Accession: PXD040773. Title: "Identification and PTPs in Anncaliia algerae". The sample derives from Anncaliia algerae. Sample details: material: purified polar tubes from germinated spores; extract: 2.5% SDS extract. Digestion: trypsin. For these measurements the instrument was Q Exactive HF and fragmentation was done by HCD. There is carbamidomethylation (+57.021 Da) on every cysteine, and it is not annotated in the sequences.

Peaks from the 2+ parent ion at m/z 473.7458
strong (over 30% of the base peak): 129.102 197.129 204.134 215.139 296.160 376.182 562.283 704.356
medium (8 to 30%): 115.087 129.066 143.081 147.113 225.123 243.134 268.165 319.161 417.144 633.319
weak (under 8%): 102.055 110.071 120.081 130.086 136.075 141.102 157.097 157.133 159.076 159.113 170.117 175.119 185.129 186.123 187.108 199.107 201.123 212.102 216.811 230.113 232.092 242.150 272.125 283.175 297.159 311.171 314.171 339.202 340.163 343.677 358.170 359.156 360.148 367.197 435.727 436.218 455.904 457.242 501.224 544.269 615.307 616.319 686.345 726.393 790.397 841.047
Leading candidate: EIAASVGDGK
Confidence in the match: 0.99
Modified residues: none
Elemental formula: C39H67N11O16
Calculated monoisotopic mass: 945.4767 Da
Mass error: +0.3 ppm
Explained intensity: 77%
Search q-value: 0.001
From protein: Core Histone H2A/H2B/H3 domain-containing protein (H312_03537, A0A059EVR0)
Residues: 92-101
Taxon: Anncaliia algerae
Precursor neutral mass: 945.477 Da
Order not fixed by the main ion series: E1-I2, S5-V6
Ions assigned:
mz,ion
215.139,a2
562.283,y6
704.356,y8
129.102,y1-H2O
376.182,y4
204.134,y2
296.160,b3-H2O
633.319,y7
243.134,b2
319.161,y3
115.087,int. AA-CO
143.081,int. AA
225.123,b2-H2O
147.113,y1
130.086,y1-NH3
186.123,y2-H2O
187.108,y2-NH3
230.113,int. AAS
102.055,a1
358.170,y4-H2O
212.102,int. AAS-H2O
367.197,b4-H2O
686.345,y8-H2O
544.269,y6-H2O
314.171,b3
359.156,y4-NH3
157.097,int. VG
343.677,y8-H2O++
185.129,int. IA
615.307,y7-H2O
272.125,int. VGD
159.076,int. AS
157.133,int. IA-CO
457.242,y5-H2O